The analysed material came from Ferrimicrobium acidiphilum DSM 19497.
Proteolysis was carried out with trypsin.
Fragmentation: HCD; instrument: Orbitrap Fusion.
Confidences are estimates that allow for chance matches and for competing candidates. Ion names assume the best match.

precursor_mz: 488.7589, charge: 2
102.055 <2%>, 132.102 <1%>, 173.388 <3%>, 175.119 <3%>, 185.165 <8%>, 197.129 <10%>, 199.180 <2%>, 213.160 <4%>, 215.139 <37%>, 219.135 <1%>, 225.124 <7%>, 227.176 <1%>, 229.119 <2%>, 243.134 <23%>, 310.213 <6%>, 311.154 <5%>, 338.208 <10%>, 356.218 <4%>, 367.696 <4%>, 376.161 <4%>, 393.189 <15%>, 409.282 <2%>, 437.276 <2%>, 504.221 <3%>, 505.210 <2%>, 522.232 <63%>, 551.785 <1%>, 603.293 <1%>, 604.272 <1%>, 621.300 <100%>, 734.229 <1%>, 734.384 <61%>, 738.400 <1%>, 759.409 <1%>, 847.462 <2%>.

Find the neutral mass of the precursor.
By the relation M = (m/z − 1.00728) × 2, M is 975.503 Da.

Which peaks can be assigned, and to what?
175.119	y1 +R
393.189	y2 +W[+31.9898]
522.232	y3 +E
621.300	y4 +V
311.154	y4++
734.384	y5 +I
367.696	y5++
847.462	y6 +L
243.134	b2 +EL
356.218	b3 +I
376.161	y2-NH3
504.221	y3-H2O
505.210	y3-NH3
603.293	y4-H2O
604.272	y4-NH3
225.124	b2-H2O
338.208	b3-H2O
437.276	b4-H2O
102.055	a1
215.139	a2
185.165	internal IV-CO
199.180	internal LI-CO
213.160	internal IV
227.176	internal LI
229.119	internal VE

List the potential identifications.
ELIVEW[+31.9898]R 0.90

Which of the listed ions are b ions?
b2 and b3.

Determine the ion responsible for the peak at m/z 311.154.
The annotation at m/z 311.154 is y4++, which stands for the last 4 residues (VEWR), charge 2+.

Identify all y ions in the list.
y1, y2, y3, y4, y5 and y6.

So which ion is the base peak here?
Peak at m/z 621.300, assigned y4: the last 4 residues (VEWR), charge 1+.